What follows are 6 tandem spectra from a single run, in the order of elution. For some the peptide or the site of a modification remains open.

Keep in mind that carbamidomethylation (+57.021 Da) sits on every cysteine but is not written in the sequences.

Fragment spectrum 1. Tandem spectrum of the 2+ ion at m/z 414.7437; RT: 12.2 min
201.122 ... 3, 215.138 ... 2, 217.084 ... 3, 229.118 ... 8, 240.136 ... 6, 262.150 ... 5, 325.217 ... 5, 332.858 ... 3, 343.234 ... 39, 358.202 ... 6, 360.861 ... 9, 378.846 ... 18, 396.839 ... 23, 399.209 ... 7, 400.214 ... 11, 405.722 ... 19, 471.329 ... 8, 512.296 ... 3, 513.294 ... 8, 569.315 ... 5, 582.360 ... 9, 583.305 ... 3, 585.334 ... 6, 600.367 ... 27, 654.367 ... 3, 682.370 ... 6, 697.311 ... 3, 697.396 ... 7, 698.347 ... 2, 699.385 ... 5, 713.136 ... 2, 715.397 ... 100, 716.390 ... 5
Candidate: IDEKPVK
Est. probability: 99%
Precursor error: -2.9 ppm | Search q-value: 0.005 | Order taken from the database: none
Marked peaks: 715.397: y6, 343.234: y3, 600.367: y5, 582.360: y5-H2O, 229.118: b2, 471.329: y4, 697.396: y6-H2O, 682.370: b6, 358.202: y6^2, 583.305: b5, 201.122: a2

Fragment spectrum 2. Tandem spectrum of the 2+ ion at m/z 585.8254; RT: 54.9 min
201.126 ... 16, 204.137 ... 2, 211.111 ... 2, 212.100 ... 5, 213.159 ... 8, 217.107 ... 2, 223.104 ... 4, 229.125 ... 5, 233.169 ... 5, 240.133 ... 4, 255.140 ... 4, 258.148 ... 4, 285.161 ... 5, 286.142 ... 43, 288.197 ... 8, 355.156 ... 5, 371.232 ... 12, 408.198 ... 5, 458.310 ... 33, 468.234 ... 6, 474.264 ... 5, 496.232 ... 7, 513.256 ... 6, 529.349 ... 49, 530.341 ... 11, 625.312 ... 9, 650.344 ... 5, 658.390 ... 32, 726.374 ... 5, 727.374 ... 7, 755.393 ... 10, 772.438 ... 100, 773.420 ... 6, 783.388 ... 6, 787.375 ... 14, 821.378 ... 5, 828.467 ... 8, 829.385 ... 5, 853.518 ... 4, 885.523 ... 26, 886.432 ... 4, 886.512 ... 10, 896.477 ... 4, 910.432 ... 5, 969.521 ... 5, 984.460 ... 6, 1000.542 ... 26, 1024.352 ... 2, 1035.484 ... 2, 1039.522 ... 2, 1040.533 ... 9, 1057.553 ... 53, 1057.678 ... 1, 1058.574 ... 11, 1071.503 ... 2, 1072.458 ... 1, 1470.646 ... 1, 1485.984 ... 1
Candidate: LGDLNEAGLLR
Est. probability: 75%
Next best: LGDLNEAGILR (20%)
Marked peaks, assuming the first: 772.438: y7, 1057.553: y10, 529.349: y5, 286.142: b3, 458.310: y4, 658.390: y6, 885.523: y8, 1000.542: y9, 755.393: y7-NH3, 1040.533: y10-NH3, 496.232: b5-NH3, 258.148: a3

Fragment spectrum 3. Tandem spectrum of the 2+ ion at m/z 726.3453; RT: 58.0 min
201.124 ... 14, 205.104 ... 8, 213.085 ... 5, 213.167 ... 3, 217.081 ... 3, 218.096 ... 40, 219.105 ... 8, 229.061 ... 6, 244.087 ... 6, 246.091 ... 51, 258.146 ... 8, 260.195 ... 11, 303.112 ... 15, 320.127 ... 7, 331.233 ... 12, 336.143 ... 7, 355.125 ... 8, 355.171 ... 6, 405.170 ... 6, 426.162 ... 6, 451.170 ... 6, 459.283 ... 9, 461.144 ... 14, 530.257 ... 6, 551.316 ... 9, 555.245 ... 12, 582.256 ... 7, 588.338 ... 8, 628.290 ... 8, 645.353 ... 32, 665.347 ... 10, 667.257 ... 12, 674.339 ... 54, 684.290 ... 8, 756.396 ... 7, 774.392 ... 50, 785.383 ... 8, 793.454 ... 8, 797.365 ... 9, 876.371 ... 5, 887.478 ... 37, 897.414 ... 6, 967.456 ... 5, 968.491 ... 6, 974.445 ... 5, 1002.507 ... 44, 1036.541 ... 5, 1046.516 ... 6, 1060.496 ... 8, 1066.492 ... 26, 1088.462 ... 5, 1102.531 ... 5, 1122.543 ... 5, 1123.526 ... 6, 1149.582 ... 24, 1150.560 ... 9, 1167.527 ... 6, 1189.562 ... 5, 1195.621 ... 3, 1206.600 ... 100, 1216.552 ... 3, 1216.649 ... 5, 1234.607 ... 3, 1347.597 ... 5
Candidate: NMGFDIEGEGAALK
Est. probability: 99%
Precursor error: -0.1 ppm | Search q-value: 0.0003 | Order taken from the database: N1-M2, E9-A11, L13-K14
Marked peaks: 1206.600: y12, 246.091: b2, 774.392: y8, 1002.507: y10, 218.096: a2, 887.478: y9, 645.353: y7, 1149.582: y11, 303.112: b3, 331.233: y3, 260.195: y2, 588.338: y6, 756.396: y8-H2O, 229.061: b2-NH3, 1189.562: y12-NH3

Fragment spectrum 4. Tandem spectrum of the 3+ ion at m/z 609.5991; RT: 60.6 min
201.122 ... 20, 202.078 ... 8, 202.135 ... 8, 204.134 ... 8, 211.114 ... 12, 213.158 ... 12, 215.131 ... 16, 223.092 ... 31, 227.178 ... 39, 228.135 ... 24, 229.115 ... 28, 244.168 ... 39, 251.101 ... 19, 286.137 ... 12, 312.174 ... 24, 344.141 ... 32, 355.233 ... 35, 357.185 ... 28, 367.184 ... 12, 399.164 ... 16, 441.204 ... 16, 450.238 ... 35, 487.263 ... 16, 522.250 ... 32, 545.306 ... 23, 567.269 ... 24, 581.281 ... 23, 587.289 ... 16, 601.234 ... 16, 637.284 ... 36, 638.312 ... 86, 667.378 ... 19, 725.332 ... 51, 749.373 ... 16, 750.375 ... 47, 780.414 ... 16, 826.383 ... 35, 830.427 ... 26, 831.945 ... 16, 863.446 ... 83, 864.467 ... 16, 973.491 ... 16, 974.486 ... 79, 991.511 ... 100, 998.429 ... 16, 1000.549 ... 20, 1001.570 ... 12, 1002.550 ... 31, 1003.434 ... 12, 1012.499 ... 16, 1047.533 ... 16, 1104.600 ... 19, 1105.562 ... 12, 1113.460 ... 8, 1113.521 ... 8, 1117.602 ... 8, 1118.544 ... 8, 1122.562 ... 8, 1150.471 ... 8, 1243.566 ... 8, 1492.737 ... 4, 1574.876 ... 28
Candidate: NLEEDIDGDTSGMFQR
Est. probability: 99%
Precursor error: -1.9 ppm | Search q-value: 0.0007 | Order taken from the database: N1-L2, E3-D5, G8-D9, F14-R16
Marked peaks: 638.312: y5, 725.332: y6, 450.238: y3, 826.383: y7, 228.135: b2, 581.281: y4, 601.234: b5, 998.429: y9, 1113.460: y10

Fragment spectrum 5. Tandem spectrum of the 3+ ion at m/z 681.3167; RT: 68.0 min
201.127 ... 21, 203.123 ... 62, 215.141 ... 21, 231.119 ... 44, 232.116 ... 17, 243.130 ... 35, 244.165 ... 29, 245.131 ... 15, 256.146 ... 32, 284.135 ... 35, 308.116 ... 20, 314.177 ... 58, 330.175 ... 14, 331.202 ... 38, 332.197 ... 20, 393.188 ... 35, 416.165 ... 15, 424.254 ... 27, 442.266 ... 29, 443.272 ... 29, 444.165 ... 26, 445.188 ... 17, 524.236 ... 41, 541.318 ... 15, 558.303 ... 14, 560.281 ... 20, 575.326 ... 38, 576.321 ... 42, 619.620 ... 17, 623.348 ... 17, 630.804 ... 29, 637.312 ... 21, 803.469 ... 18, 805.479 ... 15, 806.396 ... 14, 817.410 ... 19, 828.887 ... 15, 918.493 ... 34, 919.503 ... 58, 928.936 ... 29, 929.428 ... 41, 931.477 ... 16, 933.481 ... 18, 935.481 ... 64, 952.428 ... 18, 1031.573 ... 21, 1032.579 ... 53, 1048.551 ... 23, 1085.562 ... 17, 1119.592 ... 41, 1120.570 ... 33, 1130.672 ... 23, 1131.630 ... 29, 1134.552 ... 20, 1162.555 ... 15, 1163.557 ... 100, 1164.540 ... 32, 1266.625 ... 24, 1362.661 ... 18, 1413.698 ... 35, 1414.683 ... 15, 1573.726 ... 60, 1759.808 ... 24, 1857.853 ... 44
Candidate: NAPWCFFSTNHGYSVVR
Est. probability: 90%
Precursor error: +0.9 ppm | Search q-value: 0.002 | Order taken from the database: N1-A2, S8-T9, N10-G12, Y13-R17
Marked peaks: 1573.726: y13, 1413.698: y12, 928.936: y15^2, 1266.625: y11, 1759.808: y14, 560.281: y10^2, 619.620: y15^3, 623.348: y5, 931.477: y8

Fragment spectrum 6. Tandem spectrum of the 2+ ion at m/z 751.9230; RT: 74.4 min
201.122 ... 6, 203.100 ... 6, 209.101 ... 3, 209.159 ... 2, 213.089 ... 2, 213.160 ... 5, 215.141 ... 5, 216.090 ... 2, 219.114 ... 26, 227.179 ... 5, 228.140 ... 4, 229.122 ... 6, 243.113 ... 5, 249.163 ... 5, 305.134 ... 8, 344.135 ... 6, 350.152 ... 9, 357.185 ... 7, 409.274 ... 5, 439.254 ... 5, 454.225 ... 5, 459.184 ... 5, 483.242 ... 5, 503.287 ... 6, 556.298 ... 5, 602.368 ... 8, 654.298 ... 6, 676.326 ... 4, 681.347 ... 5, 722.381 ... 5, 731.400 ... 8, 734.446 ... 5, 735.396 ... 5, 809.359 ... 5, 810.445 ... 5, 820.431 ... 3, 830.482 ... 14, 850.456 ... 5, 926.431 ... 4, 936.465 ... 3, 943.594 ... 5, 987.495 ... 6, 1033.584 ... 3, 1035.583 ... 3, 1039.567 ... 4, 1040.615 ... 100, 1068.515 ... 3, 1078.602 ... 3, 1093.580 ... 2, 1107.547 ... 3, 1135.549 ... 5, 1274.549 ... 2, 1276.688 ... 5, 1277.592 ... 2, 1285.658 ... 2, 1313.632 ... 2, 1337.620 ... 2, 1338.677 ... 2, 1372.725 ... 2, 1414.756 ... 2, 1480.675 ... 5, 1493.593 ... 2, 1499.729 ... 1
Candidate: AFMIPLVEVQSLR
Est. probability: 99%
Precursor error: -0.8 ppm | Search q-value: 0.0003 | Order taken from the database: A1-F2, P5-L6, Q10-R13
Marked peaks: 1040.615: y9, 219.114: b2, 830.482: y7, 350.152: b3, 731.400: y6, 602.368: y5, 503.287: y4, 213.160: int LV, 439.254: int PLVE, 1414.756: y12-NH3

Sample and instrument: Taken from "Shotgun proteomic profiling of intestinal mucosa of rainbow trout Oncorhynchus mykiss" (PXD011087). This one is from Oncorhynchus mykiss. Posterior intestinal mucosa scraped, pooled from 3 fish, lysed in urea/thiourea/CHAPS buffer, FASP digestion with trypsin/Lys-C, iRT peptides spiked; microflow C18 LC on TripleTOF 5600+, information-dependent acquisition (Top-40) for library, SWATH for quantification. Conditions of this sample: material: posterior intestinal mucosa; treatment: Yersinia ruckeri biotype 2 (A7959-11) bath exposure; time: 3 days post exposure; extract: FASP tryptic digest. Proteins were subjected to digestion with trypsin. The mass spectrometer was TripleTOF 5600.